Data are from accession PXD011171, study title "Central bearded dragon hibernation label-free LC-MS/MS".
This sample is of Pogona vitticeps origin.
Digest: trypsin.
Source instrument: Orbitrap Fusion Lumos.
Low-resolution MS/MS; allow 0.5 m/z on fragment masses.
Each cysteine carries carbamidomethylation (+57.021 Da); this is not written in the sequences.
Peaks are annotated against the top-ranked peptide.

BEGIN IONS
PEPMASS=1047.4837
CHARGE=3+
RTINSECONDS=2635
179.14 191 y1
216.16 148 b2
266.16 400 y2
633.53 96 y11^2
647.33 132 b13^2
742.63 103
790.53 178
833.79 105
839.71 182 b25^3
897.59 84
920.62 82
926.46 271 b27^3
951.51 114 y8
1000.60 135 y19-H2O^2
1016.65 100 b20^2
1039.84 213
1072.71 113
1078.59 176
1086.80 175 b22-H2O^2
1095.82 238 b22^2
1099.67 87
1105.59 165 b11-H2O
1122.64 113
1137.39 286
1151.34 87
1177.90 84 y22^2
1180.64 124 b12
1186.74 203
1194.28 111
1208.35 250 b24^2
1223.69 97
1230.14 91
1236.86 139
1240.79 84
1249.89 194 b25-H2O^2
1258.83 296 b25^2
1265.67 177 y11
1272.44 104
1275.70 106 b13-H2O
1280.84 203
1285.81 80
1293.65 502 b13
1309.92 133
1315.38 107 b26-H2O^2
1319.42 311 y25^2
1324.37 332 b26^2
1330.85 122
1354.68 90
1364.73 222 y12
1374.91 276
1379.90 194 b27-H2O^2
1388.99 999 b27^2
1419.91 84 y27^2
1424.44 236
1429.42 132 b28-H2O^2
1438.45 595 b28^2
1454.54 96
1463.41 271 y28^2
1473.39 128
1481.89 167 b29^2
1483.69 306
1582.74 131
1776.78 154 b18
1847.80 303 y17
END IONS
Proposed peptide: SQSSNPGEAKHGIPEAADVRGTPQTMEVSC [0.99]
Formula: C127H206N40O49S2; Theoretical neutral mass: 3139.4299 Da; Precursor error: -0.2 ppm; Share of listed intensity explained: 65%; Protein: Protein NDRG3 isoform X1 (NDRG3, A0A6J0ST60); Neutral mass: 3139.429 Da; Stretches of unproven order: S1-Q2, S4-N5, P6-E8, A9-G12, P14-D18, G21-T22, P23-Q24